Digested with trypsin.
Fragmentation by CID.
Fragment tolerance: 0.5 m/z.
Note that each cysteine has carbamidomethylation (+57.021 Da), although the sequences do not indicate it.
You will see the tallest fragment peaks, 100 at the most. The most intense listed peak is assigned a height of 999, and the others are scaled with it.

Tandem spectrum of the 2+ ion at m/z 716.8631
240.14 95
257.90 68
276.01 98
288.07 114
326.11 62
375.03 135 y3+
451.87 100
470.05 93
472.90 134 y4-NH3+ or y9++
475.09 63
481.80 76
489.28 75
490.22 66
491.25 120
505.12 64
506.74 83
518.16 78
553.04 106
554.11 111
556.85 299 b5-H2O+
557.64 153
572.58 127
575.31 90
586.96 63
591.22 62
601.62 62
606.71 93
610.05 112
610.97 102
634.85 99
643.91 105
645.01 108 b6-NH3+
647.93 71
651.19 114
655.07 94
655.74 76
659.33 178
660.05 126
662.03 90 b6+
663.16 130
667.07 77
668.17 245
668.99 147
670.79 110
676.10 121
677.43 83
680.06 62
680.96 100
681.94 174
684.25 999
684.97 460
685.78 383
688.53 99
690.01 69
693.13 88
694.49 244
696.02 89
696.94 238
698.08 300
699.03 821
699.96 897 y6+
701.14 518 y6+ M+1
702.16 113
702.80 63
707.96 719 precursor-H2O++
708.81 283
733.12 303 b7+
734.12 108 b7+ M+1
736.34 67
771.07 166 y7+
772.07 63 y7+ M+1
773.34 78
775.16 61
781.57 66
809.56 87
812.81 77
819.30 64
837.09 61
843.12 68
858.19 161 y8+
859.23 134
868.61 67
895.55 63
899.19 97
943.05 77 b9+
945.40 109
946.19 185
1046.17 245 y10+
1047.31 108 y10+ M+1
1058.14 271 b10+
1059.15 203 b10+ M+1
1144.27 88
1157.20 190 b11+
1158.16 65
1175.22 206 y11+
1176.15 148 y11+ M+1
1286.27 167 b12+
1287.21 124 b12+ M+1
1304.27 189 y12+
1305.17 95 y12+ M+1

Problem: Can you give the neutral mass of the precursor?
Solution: First m/z − 1.00728, then × 2: 1431.712 Da.

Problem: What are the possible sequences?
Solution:
1) KEETSSAPIDVEK (high)

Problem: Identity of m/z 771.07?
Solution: The ion at m/z 771.07 is y7+, corresponding to the last 7 residues (APIDVEK), charge 1+.

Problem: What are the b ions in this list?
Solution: b6, b7, b9, b10, b11 and b12.

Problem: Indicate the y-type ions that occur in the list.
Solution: y3, y6, y7, y8, y10, y11 and y12.